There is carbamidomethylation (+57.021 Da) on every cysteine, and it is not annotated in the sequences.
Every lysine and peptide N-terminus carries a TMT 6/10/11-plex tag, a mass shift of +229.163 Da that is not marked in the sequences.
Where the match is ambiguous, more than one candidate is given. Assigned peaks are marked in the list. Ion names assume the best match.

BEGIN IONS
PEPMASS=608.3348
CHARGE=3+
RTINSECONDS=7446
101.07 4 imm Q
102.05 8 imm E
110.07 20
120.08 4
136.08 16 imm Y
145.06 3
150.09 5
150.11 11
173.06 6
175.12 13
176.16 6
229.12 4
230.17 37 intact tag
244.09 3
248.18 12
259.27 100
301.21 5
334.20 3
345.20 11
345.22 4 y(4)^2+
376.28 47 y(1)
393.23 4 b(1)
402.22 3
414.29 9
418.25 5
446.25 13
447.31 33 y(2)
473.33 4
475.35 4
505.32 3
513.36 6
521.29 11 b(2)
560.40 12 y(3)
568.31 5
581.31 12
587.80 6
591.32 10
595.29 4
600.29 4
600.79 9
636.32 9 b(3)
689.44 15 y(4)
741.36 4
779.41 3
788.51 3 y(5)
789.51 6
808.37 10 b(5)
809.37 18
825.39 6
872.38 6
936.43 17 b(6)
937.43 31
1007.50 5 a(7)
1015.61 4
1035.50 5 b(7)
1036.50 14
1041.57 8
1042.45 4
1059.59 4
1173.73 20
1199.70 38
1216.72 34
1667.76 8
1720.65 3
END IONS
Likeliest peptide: YQDGDQVVEIAK
Probability: 0.99
Close rivals: n/a
Modified residues: only the fixed ones
Molecular formula: C75[13C]8H133N17[15N]2O26
Mass error: -2.9 ppm
Share of listed intensity explained: 32%
Bonds covered: 10 of 11
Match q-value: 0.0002
From protein: Uncharacterized protein YqjE (yqjE, P54542)
Protein positions: 291-302
Measured neutral mass: 1821.983 Da

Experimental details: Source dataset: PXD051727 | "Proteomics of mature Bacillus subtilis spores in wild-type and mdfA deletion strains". The biological source of the sample is Bacillus subtilis PY79. The sample: strain: PY79; material: mature spores; extract: high pH reversed-phase peptide fraction; fraction: 2. Cleaved with trypsin. Mass spectrometer: Orbitrap Fusion.